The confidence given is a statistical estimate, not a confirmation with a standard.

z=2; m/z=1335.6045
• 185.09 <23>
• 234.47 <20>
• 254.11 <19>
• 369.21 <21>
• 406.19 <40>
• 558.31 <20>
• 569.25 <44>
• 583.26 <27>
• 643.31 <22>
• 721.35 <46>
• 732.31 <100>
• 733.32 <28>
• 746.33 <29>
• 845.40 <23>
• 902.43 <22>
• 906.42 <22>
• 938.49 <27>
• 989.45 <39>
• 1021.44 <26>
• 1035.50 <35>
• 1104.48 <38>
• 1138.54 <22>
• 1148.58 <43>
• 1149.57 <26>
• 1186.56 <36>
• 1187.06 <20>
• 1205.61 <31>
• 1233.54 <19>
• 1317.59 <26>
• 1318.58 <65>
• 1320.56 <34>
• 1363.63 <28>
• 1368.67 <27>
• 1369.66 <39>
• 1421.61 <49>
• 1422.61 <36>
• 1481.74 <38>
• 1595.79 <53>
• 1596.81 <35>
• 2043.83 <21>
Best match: unidentified

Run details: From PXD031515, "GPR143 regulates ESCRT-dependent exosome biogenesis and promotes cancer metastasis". The sample material stems from Homo sapiens. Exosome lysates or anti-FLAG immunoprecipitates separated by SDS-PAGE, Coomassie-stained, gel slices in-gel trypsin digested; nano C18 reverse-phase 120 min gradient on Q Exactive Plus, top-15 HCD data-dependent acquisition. Fragment tolerance: 0.5 m/z.